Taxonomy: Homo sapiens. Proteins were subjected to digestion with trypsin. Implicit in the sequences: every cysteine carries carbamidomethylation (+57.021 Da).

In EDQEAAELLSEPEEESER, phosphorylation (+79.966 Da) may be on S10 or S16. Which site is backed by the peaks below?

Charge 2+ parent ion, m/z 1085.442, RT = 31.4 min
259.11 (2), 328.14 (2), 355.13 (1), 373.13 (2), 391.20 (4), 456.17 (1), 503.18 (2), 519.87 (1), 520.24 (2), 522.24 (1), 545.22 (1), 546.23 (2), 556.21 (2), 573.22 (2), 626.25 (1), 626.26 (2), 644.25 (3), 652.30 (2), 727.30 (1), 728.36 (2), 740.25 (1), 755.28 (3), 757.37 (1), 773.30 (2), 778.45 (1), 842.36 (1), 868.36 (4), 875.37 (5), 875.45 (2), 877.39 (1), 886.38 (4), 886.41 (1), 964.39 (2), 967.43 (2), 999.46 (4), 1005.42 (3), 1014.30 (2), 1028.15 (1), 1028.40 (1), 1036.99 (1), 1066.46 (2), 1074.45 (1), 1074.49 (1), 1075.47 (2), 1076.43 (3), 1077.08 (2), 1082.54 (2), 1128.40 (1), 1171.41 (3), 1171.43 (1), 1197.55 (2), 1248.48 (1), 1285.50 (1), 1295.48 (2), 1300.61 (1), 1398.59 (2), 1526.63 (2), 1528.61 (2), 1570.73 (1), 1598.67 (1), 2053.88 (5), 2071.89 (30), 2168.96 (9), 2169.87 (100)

The modification is placed on S10, which gives EDQEAAELLS(ph)EPEEESER. When tested against y3 at 391.20, y7 at 875.37 and b11 at 1295.48, the placement at S10 holds and the placement at S16 does not.

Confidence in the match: very strong, 99%
Interpreted peaks:
* 355.13 = b3-H2O
* 373.13 = b3
* 391.20 = y3
* 520.24 = y4
* 545.22 = a5
* 573.22 = b5
* 626.25 = b6-H2O
* 644.25 = b6
* 755.28 = b7-H2O
* 773.30 = b7
* 868.36 = b8-H2O
* 875.37 = y7
* 886.38 = b8
* 999.46 = b9
* 1076.43 = precursor-H2O^2
* 1171.41 = y9
* 1197.55 = b11-H3PO4
* 1295.48 = b11
* 1526.63 = y12
* 1570.73 = y14-H3PO4
* 2169.87 = precursor